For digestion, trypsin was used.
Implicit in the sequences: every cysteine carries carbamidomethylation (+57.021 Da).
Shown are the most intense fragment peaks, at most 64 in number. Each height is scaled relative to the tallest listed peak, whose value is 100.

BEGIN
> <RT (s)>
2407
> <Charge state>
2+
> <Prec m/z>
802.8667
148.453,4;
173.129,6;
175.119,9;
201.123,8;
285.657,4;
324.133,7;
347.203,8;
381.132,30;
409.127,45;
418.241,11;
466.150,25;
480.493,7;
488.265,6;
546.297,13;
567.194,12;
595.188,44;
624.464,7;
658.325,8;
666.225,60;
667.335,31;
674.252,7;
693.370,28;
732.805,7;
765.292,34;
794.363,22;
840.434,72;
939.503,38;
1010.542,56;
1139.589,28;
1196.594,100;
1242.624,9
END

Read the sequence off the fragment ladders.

At charge 2+, a precursor m/z of 802.8667 gives a neutral mass of 1603.719 Da.

With water plus a proton (19.018) as the starting point, the y ladder from the C-terminus reads:
y1 175.119: +156.101 = R
y3 347.203: +172.084 = maybe A + T; order not shown
y4 418.241: +71.038 = A
y5 546.297: +128.056 = Q
y6 693.370: +147.073 = F
y7 840.434: +147.064 = F
y8 939.503: +99.069 = V
y9 1010.542: +71.039 = A
y10 1139.589: +129.047 = E
y11 1196.594: +57.005 = G
Mass difference, last y ion to MH+: 408.13 = a gap, not read here

b ions: N-terminus first, starting mass one proton (1.007):
b ion 409.127: +408.120 = a gap, not read here
b ion 466.150: +57.023 = G
b ion 595.188: +129.038 = E
b ion 666.225: +71.037 = A
b ion 765.292: +99.067 = V

Reading, N- to C-terminus: [408.120]GEAVFFQA[172.084]R (unresolved stretches are given as masses).

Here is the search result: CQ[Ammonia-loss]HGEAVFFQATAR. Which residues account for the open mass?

Gap 408.120 -> C[Carbamidomethyl]Q[Ammonia-loss]H (408.122)
Gap 172.084 -> TA (172.085)
Calculated mass 1603.720 Da; observed 1603.719 Da.

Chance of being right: 0.90
Fragment matches: 1196.594: y11 | 840.434: y7 | 666.225: b6 | 1010.542: y9 | 409.127: b3 | 595.188: b5 | 939.503: y8 | 765.292: b7 | 667.335: y12^2 | 381.132: a3 | 693.370: y6 | 1139.589: y10 | 466.150: b4 | 794.363: precursor-NH3^2 | 546.297: y5 | 567.194: a5 | 418.241: y4 | 175.119: y1 | 658.325: y12-H2O^2 | 347.203: y3